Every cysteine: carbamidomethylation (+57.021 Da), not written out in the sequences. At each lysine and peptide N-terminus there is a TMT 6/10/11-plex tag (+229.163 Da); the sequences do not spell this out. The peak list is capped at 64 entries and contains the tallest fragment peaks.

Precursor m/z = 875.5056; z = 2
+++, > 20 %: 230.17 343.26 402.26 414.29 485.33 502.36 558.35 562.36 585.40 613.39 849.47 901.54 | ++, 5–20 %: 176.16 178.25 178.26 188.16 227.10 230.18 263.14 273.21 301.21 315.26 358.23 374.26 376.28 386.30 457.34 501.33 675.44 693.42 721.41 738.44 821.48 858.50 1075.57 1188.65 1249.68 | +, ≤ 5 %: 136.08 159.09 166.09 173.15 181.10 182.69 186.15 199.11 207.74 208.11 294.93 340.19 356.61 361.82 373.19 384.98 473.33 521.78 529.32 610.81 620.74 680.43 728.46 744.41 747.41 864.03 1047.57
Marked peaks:
- y1 +K, 376.28
- y2 +W, 562.36
- y3 +I, 675.44
- y5 +PE, 901.54
- y8 +GYQ, 1249.68
- b1 +A, 301.21
- b2 +T, 402.26
- b3 +V, 501.33
- b4 +G, 558.35
- b5 +Y, 721.41
- b6 +Q, 849.47
- b8 +PE, 1075.57
- b9 +I, 1188.65
- a1, 273.21
- a2, 374.26
- a3, 473.33
- a5, 693.42
- a6, 821.48
- a8, 1047.57
- internal PEI, 340.19
- Y immonium, 136.08
- W immonium, 159.09
- tag ion, 230.17
Suggested sequence: ATVGYQPEIWK - 0.99
Elemental formula: C77[13C]8H130N16[15N]2O21
Error: +5.7 ppm
Explained intensity: 40%
Protein: Arsenate reductase and related (Dhaf_2937, B8FYN7)
Location: 99-109

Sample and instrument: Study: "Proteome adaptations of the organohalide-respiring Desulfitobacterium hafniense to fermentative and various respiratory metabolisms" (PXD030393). Sample source (organism): Desulfitobacterium hafniense DCB-2. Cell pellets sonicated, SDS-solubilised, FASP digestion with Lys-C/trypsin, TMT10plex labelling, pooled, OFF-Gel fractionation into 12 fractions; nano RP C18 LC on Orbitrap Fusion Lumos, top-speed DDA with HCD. Peptides were produced with trypsin as the protease. Note that the data were acquired on Orbitrap Fusion Lumos with HCD fragmentation.